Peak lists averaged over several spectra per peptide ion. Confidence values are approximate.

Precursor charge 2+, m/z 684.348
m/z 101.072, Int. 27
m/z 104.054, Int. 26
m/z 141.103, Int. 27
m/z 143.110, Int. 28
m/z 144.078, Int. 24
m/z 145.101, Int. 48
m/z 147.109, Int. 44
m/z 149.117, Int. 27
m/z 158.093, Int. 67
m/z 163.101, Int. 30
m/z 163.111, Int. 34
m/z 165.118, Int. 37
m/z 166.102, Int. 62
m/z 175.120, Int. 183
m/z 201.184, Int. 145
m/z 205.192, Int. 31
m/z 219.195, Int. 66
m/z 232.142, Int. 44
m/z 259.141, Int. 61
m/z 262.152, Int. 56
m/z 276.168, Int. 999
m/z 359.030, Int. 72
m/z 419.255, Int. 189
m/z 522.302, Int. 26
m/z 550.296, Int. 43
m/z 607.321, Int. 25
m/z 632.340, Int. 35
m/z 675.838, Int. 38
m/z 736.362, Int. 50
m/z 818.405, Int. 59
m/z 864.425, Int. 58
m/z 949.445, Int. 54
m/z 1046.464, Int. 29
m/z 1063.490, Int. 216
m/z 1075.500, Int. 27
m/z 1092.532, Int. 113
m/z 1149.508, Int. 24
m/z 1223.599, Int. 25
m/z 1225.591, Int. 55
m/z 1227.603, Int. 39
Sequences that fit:
* [+304.2054]-NMGEQIDTR, high
Monoisotopic mass: 1366.6818 Da
Protein: Inner membrane protein YbhL (ybhL, P0AAC4)
Protein positions: 191-199
Ion assignments: 175.120 -> y1, 276.168 -> y2, 632.340 -> y5, 818.405 -> y7, 949.445 -> y8, 419.255 -> b1, 550.296 -> b2, 607.321 -> b3, 736.362 -> b4, 864.425 -> b5, 1092.532 -> b7, 158.093 -> y1-17, 259.141 -> y2-17, 1075.500 -> b7-17, 522.302 -> a2, 675.838 -> p-17^2, 101.072 -> Imm-Q, 104.054 -> Imm-M

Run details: Sample species: Escherichia coli. Fragmentation: HCD.